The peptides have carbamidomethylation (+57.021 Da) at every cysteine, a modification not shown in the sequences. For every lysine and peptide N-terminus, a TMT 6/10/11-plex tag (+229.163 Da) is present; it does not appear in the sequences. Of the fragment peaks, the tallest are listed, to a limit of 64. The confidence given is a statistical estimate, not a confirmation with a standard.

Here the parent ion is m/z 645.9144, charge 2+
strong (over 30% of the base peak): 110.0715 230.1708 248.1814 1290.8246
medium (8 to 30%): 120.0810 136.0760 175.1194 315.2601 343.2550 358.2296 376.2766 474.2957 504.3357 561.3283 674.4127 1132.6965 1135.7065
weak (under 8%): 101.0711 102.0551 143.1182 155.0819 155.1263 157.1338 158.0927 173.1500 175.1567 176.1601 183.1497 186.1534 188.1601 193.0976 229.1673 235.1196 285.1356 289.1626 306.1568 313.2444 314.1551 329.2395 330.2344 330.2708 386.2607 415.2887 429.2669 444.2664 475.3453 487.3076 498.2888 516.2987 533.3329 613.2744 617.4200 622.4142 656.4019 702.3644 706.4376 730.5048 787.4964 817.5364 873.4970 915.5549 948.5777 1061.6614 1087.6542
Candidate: LMSLIQK (almost certain, 99%)
Modified residues: only the fixed ones | Elemental formula: C53[13C]8H109N11[15N]2O14S | Calculated monoisotopic mass: 1289.8147 Da | Share of listed intensity explained: 51% | Bond coverage: 6 of 6 | Protein match: Xaa-Pro aminopeptidase 3 (XPNPEP3, Q9NQH7) | Taxon: Homo sapiens | Order taken from the database: none
Interpreted peaks:
mz,ion
101.0711,imm. Q
230.1708,whole tag
315.2601,a1
343.2550,b1
376.2766,y1
474.2957,b2
487.3076,y2-NH3
504.3357,y2
533.3329,a3
561.3283,b3
617.4200,y3
656.4019,b4-H2O
674.4127,b4
730.5048,y4
787.4964,b5
817.5364,y5
915.5549,b6
948.5777,y6
1290.8246,parent

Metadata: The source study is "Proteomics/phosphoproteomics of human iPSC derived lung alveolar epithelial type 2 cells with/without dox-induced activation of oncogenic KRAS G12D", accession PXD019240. Material from Homo sapiens was analysed. Sample conditions: strain: iPSC line with NKX2-1 GFP and SFTPC tdTomato reporters; material: iPSC-derived alveolar epithelial type 2 cells; genotype: doxycycline-inducible KRAS G12D in AAVS1; extract: whole proteome; tmt mix: doxycycline vs vehicle. Digestion: trypsin. Instrument for these spectra: Q Exactive HF-X. Multiply charged fragments may be listed at their singly charged m/z, since the data were charge-deconvoluted.